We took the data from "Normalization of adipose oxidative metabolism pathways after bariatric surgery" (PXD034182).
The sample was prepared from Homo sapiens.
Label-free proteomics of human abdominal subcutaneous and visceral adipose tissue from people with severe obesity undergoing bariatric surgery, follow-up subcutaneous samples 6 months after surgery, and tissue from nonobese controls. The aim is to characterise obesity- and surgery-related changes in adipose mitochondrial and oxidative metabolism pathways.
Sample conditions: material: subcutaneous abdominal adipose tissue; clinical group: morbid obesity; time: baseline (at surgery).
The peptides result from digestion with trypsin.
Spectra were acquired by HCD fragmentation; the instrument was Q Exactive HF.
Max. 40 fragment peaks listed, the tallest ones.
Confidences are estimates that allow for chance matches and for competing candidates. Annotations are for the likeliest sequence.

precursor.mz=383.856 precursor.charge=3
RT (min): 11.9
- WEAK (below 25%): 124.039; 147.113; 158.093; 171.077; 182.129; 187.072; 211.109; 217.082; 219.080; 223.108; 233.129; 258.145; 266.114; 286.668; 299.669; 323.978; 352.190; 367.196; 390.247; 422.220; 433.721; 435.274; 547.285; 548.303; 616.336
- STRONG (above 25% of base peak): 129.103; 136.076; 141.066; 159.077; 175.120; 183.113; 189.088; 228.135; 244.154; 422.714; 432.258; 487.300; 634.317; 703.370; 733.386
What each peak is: [(175.120, "y(1)"), (390.247, "y(3)"), (487.300, "y(4)"), (244.154, "y(4)(2+)"), (616.336, "y(5)"), (703.370, "y(6)"), (352.190, "y(6)(2+)"), (433.721, "y(7)(2+)"), (187.072, "b(2)"), (158.093, "y(1)-NH3"), (299.669, "y(5)-H2O(2+)"), (266.114, "b(3)-H2O"), (159.077, "a(2)"), (189.088, "internal SE-CO"), (217.082, "internal SE"), (136.076, "Y immonium")]
Hits:
#1 EGPYSEPSKR: confident
Modifications: none; Elemental formula: C49H76N14O18; Monoisotopic mass: 1148.5462 Da; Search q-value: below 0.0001; Protein match: PALM2-AKAP2 fusion protein (PALM2AKAP2, Q9Y2D5)
Probable co-eluting peptide: GEVQVSDKER [z=3] - y(3) 432.258, y(4) 547.285, y(5) 634.317, y(6) 733.386